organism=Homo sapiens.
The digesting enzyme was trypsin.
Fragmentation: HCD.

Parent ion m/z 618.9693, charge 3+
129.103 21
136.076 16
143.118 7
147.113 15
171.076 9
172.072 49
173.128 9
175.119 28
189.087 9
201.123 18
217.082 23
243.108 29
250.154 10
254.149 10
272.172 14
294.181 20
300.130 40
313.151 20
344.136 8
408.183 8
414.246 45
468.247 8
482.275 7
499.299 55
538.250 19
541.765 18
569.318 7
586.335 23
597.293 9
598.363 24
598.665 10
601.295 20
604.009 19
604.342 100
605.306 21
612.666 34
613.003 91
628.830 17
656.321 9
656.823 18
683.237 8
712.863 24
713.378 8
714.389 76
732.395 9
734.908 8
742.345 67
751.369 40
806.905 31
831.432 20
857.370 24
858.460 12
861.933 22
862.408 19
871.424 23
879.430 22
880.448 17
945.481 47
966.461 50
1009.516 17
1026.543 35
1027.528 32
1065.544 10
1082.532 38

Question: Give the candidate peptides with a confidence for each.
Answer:
1. (+43.01)-AGAGMITQHSSNASPINR, 0.99

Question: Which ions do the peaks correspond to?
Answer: 172.072 -> b2; 175.119 -> y1; 243.108 -> b3; 250.154 -> y4++; 300.130 -> b4; 482.275 -> y4-NH3; 499.299 -> y4; 541.765 -> y10++; 586.335 -> y5; 597.293 -> y11-NH3++; 656.321 -> y12++; 712.863 -> y13++; 806.905 -> y15++; 858.460 -> y8; 861.933 -> y17-H2O++; 862.408 -> y17-NH3++; 945.481 -> y9; 1082.532 -> y10